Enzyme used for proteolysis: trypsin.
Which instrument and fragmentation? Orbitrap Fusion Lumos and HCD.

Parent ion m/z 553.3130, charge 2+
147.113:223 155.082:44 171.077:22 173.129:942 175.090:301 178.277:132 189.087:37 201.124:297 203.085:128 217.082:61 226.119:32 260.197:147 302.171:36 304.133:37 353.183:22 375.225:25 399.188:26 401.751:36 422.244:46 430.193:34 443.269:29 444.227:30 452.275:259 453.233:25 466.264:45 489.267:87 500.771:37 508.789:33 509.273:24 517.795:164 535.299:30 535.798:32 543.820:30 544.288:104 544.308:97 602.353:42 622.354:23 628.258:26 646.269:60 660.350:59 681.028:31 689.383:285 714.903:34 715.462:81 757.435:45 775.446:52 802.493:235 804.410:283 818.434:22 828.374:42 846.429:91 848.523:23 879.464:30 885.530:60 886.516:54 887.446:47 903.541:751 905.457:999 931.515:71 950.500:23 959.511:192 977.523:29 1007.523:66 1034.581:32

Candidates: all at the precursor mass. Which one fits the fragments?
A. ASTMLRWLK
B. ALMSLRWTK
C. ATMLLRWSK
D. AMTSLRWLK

Option D.

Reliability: 0.99
Annotation:
  903.54 y7
  175.09 a2
  452.28 y7²⁺
  802.49 y6
  147.11 y1
  959.51 b8
  517.80 y8²⁺
  260.20 y2
  203.09 b2
  544.31 precursor-H2O²⁺
  846.43 b7
  715.46 y5
  931.52 a8
  885.53 y7-H2O
  660.35 b6
  886.52 y7-NH3
  189.09 int. TS
  304.13 b3
  401.75 y6²⁺
  508.79 y8-H2O²⁺
  1034.58 y8
  443.27 y7-H2O²⁺
  171.08 int. TS-H2O
  818.43 a7
Likely also present: SLTDSLNDIK/2 at m/z 553.29, with b2 201.12, b3 302.17, y3 375.23, y4 489.27, y5 602.35, y6 689.38, y7 804.41, y8 905.46